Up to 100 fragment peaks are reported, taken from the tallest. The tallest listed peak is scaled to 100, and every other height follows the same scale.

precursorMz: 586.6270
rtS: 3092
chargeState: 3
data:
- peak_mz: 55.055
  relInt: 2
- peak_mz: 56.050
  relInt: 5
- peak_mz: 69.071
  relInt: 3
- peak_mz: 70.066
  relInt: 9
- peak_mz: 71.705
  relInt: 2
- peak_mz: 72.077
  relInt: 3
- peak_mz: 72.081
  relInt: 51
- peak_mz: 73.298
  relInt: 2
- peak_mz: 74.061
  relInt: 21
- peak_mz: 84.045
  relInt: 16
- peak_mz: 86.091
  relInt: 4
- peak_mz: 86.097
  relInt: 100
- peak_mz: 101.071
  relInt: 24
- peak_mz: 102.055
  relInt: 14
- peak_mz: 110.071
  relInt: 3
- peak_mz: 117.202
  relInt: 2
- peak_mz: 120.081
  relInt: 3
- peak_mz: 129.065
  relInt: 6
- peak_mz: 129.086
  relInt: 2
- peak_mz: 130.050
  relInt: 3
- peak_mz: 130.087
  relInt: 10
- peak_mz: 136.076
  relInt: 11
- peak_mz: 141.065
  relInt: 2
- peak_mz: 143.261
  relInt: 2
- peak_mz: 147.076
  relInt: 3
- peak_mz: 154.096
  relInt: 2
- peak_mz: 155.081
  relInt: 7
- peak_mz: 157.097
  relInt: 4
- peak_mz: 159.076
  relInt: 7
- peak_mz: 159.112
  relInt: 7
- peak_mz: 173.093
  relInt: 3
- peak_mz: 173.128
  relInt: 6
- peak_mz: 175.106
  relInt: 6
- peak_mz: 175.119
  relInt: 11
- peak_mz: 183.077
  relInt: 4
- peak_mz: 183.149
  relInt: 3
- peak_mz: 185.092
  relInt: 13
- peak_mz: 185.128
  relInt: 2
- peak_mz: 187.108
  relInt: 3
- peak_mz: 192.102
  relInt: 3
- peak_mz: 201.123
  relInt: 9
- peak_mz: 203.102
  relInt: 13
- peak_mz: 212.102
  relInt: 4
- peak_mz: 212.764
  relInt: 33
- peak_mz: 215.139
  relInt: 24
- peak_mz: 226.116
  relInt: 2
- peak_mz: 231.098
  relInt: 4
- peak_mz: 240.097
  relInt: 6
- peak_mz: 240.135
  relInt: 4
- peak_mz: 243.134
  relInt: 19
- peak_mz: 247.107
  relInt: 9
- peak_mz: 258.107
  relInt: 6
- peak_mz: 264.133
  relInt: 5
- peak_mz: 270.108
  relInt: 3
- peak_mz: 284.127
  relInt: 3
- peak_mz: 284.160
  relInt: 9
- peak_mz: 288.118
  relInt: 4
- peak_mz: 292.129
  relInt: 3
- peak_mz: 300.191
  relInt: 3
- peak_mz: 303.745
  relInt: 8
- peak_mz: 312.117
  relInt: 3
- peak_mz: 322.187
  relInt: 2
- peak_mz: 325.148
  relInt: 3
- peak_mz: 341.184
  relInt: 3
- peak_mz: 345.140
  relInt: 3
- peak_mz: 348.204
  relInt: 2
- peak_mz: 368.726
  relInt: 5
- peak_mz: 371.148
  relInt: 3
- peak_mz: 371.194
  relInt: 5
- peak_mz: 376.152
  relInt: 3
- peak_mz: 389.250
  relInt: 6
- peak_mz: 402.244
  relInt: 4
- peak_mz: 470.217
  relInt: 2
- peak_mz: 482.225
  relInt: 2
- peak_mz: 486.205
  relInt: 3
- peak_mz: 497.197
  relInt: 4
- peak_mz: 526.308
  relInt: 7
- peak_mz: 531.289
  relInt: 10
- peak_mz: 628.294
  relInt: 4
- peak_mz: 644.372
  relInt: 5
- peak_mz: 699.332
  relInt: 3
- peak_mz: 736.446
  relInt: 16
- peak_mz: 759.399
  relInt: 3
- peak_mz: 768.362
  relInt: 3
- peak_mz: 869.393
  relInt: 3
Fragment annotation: 175.119 [y1], 402.244 [y3], 531.289 [y4], 644.372 [y5], 759.399 [y6], 628.294 [b6], 699.332 [b7], 129.086 [y2-NH3(2+)], 371.194 [y6-H2O(2+)], 183.077 [b2-NH3], 312.117 [b3-NH3], 497.197 [b5-H2O], 101.071 [a1], 345.140 [TGAD internal], 72.081 [immonium V], 74.061 [immonium T], 84.045 [immonium E-H2O], 86.097 [immonium L/I], 102.055 [immonium E]
Interpretation: QAEADLAATGADLEQVR, probable
Calculated monoisotopic mass: 1756.8592 Da | Matched intensity: 43% | Bond coverage: 7 of 16 | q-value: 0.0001

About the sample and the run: Taxonomy: Fructobacillus tropaeoli. Experimental condition: strain: CRL 2034; material: cell-free extract; medium: MRSf; time: 24 h growth; extract: size-exclusion chromatography selenium peak fraction, trypsin digest. Protease used: trypsin. The mass spectrometer used was Q Exactive HF, with HCD as the fragmentation method.